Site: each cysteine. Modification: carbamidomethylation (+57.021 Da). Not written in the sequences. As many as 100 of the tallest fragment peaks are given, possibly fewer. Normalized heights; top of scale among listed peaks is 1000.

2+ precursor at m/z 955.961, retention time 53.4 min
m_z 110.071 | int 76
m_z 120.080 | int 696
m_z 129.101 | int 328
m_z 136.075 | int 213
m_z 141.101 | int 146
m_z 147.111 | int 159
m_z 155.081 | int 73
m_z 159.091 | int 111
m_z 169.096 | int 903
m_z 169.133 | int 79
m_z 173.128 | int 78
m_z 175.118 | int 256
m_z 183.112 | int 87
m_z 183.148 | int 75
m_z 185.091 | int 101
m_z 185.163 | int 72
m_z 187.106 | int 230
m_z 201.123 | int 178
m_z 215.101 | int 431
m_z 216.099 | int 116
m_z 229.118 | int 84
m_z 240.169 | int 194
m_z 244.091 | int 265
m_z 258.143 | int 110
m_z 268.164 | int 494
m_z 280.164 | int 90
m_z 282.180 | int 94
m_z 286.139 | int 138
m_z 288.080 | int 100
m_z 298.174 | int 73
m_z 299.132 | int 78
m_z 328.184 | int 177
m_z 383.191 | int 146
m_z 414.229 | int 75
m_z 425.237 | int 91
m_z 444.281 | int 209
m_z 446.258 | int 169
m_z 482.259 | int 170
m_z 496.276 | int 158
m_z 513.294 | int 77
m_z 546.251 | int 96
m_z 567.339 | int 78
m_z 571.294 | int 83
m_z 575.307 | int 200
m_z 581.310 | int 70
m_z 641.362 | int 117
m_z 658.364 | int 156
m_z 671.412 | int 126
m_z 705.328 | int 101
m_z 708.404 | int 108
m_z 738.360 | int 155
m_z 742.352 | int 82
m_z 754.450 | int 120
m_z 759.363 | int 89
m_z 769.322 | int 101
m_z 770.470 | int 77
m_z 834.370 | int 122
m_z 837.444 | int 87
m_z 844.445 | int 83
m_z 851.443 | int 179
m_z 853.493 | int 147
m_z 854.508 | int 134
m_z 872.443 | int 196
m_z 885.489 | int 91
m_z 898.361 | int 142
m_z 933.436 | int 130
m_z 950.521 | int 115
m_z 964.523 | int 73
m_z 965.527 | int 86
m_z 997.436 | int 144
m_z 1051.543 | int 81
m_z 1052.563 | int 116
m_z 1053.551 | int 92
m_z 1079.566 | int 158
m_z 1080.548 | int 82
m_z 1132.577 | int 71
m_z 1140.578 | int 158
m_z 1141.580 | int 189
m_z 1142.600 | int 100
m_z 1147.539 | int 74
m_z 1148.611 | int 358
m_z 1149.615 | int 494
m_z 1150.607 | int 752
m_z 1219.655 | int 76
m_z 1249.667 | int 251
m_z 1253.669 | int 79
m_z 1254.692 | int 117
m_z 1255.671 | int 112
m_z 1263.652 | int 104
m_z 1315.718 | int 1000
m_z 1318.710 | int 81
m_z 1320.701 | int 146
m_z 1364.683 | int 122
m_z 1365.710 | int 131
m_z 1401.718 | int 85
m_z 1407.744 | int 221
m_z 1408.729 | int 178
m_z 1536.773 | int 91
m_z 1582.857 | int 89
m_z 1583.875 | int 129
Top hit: GADMESAVAELEELYKR
Confidence in the match: almost certain, 99%
Modified residues: none
Formula: C81H131N21O30S
Explained peaks:
imm. Y: 136.075
y1: 175.118
a3: 216.099
b3: 244.091
y5: 708.404
y6: 837.444
y7: 950.521
y8: 1079.566
y9-18: 1132.577
y9: 1150.607
y10: 1249.667
y11: 1320.701
y12: 1407.744
y13: 1536.773
Likely co-fragmented peptide: EGVITVEDGTGLEDELDVVEGM(+15.99)QFDR, 3+, precursor 956.77. Ions: b3 286.139, y6 769.322, y7 898.361, y8 997.436

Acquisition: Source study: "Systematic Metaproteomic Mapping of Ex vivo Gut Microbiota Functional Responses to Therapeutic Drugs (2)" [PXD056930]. Sample details: organism: human gut metagenome; material: feces (ex vivo cultured gut microbiota). Protease for the digest: trypsin. Acquisition: HCD on Orbitrap Exploris 480.